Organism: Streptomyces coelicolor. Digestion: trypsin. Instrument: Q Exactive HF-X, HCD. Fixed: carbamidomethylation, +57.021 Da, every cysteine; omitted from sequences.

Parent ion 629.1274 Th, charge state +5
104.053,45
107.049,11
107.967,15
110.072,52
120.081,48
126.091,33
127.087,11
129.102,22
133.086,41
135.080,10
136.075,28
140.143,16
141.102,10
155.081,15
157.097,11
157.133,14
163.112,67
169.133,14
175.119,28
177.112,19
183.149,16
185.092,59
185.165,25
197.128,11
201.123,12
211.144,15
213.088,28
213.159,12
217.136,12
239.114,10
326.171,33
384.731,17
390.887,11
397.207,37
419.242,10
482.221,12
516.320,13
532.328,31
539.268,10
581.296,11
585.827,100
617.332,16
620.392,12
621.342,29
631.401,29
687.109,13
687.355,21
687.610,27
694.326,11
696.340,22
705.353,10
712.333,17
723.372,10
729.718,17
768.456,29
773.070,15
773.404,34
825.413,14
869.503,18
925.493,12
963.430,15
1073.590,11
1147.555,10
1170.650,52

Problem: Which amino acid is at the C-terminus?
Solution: R = arginine.

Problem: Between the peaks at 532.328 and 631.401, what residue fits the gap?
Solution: Gap: 99.073 | Match: valine (V) | Residue mass: 99.068

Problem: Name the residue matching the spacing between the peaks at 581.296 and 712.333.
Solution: The spacing comes out at 131.037. That corresponds to methionine (M), residue mass 131.040.

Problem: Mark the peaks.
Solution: y1 at 175.119, y3 at 419.242, y4 at 532.328, y5 at 631.401, y6 at 768.456, y6++ at 384.731, y7 at 869.503, y9 at 1073.590, y10 at 1170.650, y10++ at 585.827, y10+++ at 390.887, y11++ at 621.342, y20+++ at 773.070, b2 at 213.088, b3 at 326.171, b4 at 397.207, b6 at 581.296, b7 at 712.333, b8 at 825.413, b7-H2O at 694.326, a2 at 185.092, int(PG-CO) at 127.087, int(PG) at 155.081, int(PI-CO) at 183.149, int(VL-CO) at 185.165, int(VT) at 201.123, int(PI) at 211.144, int(VL) at 213.159, int(TH) at 239.114, imm. M at 104.053, imm. H at 110.072, imm. F at 120.081, y20+++ isotope at 773.404

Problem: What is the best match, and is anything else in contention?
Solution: DPIAPSMIMVTHHVEEIAPGFTHVLMIR
Confidence: very strong, 99%